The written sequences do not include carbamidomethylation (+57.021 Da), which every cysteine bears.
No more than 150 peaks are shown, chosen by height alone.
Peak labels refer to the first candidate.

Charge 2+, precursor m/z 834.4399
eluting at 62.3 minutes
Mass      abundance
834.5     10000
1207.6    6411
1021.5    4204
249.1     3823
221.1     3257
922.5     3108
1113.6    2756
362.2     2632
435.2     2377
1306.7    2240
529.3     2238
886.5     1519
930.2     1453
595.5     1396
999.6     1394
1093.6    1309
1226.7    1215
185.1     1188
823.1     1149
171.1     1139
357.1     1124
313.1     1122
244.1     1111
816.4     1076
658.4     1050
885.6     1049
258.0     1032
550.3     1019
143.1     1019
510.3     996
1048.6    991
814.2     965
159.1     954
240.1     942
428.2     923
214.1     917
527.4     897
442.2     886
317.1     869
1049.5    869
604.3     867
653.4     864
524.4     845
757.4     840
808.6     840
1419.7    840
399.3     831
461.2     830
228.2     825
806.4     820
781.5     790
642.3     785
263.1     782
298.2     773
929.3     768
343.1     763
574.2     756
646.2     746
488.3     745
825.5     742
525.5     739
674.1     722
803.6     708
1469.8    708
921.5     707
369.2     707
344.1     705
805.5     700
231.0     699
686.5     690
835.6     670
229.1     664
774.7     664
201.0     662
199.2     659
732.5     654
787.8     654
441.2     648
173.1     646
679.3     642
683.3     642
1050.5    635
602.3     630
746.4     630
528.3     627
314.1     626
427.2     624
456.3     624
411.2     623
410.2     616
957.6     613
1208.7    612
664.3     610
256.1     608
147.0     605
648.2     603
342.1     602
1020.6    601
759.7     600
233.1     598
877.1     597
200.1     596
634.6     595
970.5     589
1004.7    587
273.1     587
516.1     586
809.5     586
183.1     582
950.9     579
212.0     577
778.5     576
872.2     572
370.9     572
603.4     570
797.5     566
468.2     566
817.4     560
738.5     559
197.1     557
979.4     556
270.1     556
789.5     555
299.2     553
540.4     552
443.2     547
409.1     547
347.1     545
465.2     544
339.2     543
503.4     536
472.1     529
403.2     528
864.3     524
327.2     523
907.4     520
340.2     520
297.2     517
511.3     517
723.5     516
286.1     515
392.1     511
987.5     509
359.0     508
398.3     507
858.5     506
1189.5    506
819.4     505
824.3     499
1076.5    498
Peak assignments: 1113.6 -> y9+, 529.3 -> y4+, 886.5 -> y7+, 999.6 -> y8+, 1226.7 -> y10+, 527.4 -> a5+, 442.2 -> b4+, 757.4 -> y6+, 825.5 -> p-H2O++, 1469.8 -> y12+, 199.2 -> b2+
Peptide: VVNEINIEDLCLTK[Label:13C(6)15N(2)] [90%]
Theoretical neutral mass: 1666.8691 Da; Mass error: -2.3 ppm; Intensity explained: 10%; Cleavages seen: 7 of 13; Organism: Homo sapiens; Stretches of unproven order: N3-E4, D9-L10, C11-K14

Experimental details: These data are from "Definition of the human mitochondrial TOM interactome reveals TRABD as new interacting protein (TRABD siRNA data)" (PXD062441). Sample organism: Homo sapiens. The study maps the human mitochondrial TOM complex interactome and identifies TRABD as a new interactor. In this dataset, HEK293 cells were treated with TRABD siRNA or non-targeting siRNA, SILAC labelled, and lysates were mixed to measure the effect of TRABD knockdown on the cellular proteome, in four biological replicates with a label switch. Experimental condition: strain: HEK293 Flp-In T-REx; material: whole cell lysate; medium: SILAC DMEM high glucose with 10% dialyzed FBS; time: 72 h after siRNA transfection; silac mix: TRABD siRNA versus non-targeting siRNA. The sample was digested using trypsin. The measurements used Orbitrap Ascend as the mass spectrometer and HCD for fragmentation. Fragments were measured at unit resolution, so match them within 0.5 m/z.